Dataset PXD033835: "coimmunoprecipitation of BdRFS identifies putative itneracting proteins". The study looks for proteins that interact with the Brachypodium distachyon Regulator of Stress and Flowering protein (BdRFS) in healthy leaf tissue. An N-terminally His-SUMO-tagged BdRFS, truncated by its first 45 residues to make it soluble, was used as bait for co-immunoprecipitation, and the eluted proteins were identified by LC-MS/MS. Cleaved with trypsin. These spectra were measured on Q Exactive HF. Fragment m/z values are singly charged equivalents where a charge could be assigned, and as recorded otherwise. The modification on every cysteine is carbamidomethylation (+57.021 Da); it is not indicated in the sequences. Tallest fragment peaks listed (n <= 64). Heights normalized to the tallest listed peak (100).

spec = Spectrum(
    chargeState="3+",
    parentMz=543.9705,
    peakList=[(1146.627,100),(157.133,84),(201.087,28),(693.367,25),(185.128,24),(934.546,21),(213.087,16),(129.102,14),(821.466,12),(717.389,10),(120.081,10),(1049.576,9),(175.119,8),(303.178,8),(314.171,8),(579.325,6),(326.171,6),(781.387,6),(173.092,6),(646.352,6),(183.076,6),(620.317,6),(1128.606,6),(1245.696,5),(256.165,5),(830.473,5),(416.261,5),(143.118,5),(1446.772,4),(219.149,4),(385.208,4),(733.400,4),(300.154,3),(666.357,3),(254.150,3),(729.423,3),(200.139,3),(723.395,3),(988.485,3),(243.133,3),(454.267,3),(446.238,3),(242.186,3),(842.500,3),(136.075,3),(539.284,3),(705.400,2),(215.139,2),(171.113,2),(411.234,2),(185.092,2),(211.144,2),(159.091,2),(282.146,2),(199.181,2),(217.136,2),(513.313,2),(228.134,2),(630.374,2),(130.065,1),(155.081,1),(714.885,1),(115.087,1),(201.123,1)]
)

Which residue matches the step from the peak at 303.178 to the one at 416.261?
The step is 113.083; leucine or isoleucine (L/I) has residue mass 113.084 and matches it.

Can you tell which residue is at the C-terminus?
Arginine, i.e. R.

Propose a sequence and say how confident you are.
{"AIEAVPDLKNYLGAR": "very high, 99%"}

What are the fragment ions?
y10 1146.627
a2 157.133
internal EA 201.087
y6 693.367
b2 185.128
y8 934.546
internal PD 213.087
y7 821.466
y9 1049.576
y1 175.119
y3 303.178
b3 314.171
y5 579.325
internal PDL 326.171
internal EA-CO 173.092
internal EA-H2O 183.076
y10-H2O 1128.606
y11 1245.696
y4 416.261
internal AV-CO 143.118
b4 385.208
internal EAV 300.154
y13 2+ 723.395
internal IE 243.133
internal PDLK 454.267
internal LK 242.186
imm Y 136.075
internal IE-CO 215.139
internal AV 171.113
y7 2+ 411.234
internal PD-CO 185.092
internal EAV-H2O 282.146
y13-NH3 2+ 714.885

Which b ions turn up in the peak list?
b2, b3 and b4.

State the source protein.
60S ribosomal protein L6 (LOC100836469, I1HZ20), residues 191 to 205 (other genes whose proteins hold it: 1).

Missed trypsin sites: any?
1, namely after K9.

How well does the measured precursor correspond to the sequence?
The theoretical value, m/z 543.9701, yields a relative error of +0.7 ppm.